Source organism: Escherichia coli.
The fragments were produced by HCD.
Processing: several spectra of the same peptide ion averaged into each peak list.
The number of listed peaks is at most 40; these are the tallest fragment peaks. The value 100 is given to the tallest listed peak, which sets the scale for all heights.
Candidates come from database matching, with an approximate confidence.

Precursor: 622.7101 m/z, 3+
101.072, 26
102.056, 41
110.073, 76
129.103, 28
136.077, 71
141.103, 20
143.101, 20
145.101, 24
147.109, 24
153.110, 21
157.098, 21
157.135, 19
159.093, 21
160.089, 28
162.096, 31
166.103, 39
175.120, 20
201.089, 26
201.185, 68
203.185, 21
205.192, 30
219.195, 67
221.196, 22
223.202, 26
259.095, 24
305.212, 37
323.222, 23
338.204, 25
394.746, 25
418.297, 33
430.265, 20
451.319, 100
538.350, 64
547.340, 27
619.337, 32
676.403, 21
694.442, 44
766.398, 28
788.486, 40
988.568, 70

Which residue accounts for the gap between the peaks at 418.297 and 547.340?
That is a gap of 129.043, so it matches glutamate (E) (residue mass 129.043).

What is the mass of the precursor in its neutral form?
1865.108 Da, found by subtracting 1.00728 from the m/z and multiplying the difference by 3.

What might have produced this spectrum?
1. [+304.2054]-LEQIAELAGVSK[+304.2054], 0.99

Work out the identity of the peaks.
[(451.319, "y1 +K[+304.2054]"), (538.350, "y2 +S"), (694.442, "y4 +GV"), (418.297, "b1 +[+304.2054]-L"), (547.340, "b2 +E"), (788.486, "b4 +QI"), (988.568, "b6 +AE"), (101.072, "imm Q"), (102.056, "imm E"), (305.212, "cleaved tag")]

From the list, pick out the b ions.
b1, b2, b4 and b6.

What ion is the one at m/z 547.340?
The identity of the m/z 547.340 peak is b2: the first 2 residues (LE), charge 1+.

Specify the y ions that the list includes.
y1, y2 and y4.